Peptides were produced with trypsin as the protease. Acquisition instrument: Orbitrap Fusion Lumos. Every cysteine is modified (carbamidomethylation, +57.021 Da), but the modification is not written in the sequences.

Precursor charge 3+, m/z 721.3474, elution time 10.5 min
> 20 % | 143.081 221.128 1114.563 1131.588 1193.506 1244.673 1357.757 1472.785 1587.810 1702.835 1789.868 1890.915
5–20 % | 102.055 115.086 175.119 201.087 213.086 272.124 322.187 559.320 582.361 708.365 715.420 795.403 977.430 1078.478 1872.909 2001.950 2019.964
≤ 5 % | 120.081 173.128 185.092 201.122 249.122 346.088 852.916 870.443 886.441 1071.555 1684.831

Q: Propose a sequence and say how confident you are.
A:
1. AAETSDDDLIPFGDRPTVSR (confidence 99%)

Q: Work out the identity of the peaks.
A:
y1 175.119
y5 559.320
y6 715.420
y10 1131.588
y11 1244.673
y12 1357.757
y13 1472.785
y14 1587.810
y15 1702.835
y16 1789.868
y17 1890.915
y18 2019.964
b2 143.081
b3 272.124
y8-NH3 870.443
y10-NH3 1114.563
y15-H2O 1684.831
y16-H2O(2+) 886.441
y17-H2O 1872.909
y18-H2O 2001.950
a2 115.086
internal TV-CO 173.128
internal AE 201.087
internal TV 201.122
internal DDD 346.088
immonium E 102.055
immonium F 120.081

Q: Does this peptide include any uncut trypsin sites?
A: None present.

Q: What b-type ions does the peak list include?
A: b2 and b3.

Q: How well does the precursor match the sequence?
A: Error in ppm: -3.9 (calculated m/z 721.3502).